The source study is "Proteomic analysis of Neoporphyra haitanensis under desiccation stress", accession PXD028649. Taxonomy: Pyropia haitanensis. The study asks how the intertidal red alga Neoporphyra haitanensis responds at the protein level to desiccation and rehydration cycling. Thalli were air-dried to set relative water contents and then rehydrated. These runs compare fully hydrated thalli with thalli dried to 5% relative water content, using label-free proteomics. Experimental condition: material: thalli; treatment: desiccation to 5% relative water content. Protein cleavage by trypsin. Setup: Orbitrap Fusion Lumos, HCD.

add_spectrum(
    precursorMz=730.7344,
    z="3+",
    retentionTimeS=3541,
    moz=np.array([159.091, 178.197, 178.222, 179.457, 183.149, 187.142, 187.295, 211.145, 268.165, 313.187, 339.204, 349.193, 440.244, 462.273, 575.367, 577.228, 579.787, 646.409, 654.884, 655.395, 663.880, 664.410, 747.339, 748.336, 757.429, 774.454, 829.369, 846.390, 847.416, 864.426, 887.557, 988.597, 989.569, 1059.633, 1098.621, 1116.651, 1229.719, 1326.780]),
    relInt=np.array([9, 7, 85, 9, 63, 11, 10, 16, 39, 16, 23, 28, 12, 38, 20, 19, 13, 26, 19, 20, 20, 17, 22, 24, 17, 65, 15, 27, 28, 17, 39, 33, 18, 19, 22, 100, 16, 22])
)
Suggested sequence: ETYNSLGVPIGATIQAILAMK
Match confidence: strong
Not ruled out: none
Chemical formula: C98H164N24O30S | Monoisotopic mass: 2189.1766 Da | Precursor mass error: +2.2 ppm | Matched intensity: 72% | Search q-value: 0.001 | Neutral mass: 2189.181 Da | Residues the ladder does not order: E1-V8, A19-K21
Ions assigned: y3+ 349.193; y4+ 462.273; y5+ 575.367; y6+ 646.409; y7+ 774.454; y8+ 887.557; y9+ 988.597; y10+ 1059.633; y11+ 1116.651; y12+ 1229.719; y13+ 1326.780; b8+ 864.426; y7-NH3+ 757.429; y11-H2O+ 1098.621; y13-H2O++ 654.884; y13-NH3++ 655.395; b5-H2O+ 577.228; b7-H2O+ 747.339; b8-H2O+ 846.390; int. PI-CO 183.149; int. PI 211.145; int. PIG 268.165; int. IQA 313.187; int. PIGA 339.204